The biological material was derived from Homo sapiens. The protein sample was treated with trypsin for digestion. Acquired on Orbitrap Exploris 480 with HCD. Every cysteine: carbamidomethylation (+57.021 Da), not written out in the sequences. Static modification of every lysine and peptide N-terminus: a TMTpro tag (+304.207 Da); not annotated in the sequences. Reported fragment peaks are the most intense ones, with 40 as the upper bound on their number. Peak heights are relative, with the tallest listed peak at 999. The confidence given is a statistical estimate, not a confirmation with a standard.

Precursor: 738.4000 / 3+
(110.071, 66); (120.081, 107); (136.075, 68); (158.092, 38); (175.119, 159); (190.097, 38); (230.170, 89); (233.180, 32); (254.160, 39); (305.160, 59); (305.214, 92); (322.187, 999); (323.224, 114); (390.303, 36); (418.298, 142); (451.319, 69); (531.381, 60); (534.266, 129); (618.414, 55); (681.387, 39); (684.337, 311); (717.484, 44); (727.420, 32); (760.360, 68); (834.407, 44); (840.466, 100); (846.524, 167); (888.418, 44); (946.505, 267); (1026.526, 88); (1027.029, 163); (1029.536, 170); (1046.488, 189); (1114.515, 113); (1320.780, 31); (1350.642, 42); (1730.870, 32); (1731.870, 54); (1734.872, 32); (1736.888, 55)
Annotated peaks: 175.12 -> y1+ +R; 322.19 -> y2+ +F; 534.27 -> y4+ +PD; 760.36 -> y6+ +PE; 888.42 -> y7+ +Q; 1114.52 -> y9+ +PE; 684.34 -> y11++ +PR; 418.30 -> b1+ +L; 531.38 -> b2+ +I; 618.41 -> b3+ +S; 717.48 -> b4+ +V; 846.52 -> b5+ +E; 727.42 -> b10++; 840.47 -> b12++ +PE; 946.51 -> b14++ +PD; 158.09 -> y1-NH3+; 305.16 -> y2-NH3+; 1350.64 -> y11-NH3+; 390.30 -> a1+; 254.16 -> int(PR); 120.08 -> imm. F; 305.21 -> intact tag
Interpretation: LISVEPRPEQPEPDFR, 0.99
Mods: only the fixed ones
Theoretical neutral mass: 2212.1813 Da
Precursor error: -1.4 ppm
Matched intensity: 69%
Bond coverage: 11 of 15
Organism: Homo sapiens
Observed mass: 2212.178 Da
Residues whose order the peaks leave open: P6-R7, P8-E9, P11-E12, P13-D14